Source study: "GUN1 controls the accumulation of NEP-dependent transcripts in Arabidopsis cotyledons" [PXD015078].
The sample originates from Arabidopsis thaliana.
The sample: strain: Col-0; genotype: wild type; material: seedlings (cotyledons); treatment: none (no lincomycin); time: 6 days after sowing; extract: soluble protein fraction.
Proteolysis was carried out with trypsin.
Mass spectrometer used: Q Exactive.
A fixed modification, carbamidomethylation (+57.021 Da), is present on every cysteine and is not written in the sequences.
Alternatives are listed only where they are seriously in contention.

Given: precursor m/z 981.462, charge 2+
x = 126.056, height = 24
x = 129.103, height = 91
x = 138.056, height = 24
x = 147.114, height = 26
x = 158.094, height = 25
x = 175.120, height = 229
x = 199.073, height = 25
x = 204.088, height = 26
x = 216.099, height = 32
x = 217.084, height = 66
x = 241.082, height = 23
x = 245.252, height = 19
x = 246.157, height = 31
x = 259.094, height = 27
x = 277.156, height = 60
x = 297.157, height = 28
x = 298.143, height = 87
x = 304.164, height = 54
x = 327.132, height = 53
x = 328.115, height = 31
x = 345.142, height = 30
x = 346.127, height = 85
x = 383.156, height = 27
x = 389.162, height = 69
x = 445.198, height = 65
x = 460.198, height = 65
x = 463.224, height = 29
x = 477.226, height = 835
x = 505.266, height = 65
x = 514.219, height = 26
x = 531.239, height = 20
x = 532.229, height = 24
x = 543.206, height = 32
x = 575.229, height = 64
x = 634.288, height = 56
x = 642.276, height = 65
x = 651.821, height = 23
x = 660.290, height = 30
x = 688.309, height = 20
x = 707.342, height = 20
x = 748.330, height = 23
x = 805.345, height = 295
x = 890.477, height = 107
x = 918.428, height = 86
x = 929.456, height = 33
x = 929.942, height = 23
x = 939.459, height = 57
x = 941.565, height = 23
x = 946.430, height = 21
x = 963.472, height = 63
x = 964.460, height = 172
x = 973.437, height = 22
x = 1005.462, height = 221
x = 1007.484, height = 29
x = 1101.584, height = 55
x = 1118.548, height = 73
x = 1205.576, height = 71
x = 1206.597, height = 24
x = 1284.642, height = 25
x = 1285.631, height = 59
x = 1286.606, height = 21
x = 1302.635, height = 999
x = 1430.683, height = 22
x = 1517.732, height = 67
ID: VSEESQPSLSIGNGGSEER (prob. 99%)
Mods: none
Calculated mass: 1960.8974 Da
Intensity explained: 59%
Observed mass: 1960.909 Da
Termini: one end was not made by the enzyme
Order taken from the database: V1-E4, G14-E17
Interpreted peaks: 158.094 (y1-NH3); 175.120 (y1); 199.073 (SE-H2O internal); 216.099 (SQ internal); 217.084 (SE internal); 241.082 (EE-H2O internal); 259.094 (EE internal); 298.143 (b3-H2O); 304.164 (y2); 327.132 (ESQ-H2O internal); 328.115 (SEE-H2O internal); 345.142 (ESQ internal); 346.127 (SEE internal); 445.198 (b4); 514.219 (b5-H2O); 532.229 (b5); 634.288 (y6); 642.276 (b6-H2O); 651.821 (y13(2+)); 660.290 (b6); 707.342 (y14-NH3(2+)); 748.330 (y7); 805.345 (y8); 918.428 (y9); 939.459 (b9-H2O); 1005.462 (y10); 1118.548 (y11); 1205.576 (y12); 1284.642 (y13-H2O); 1285.631 (y13-NH3); 1302.635 (y13); 1430.683 (y14); 1517.732 (y15)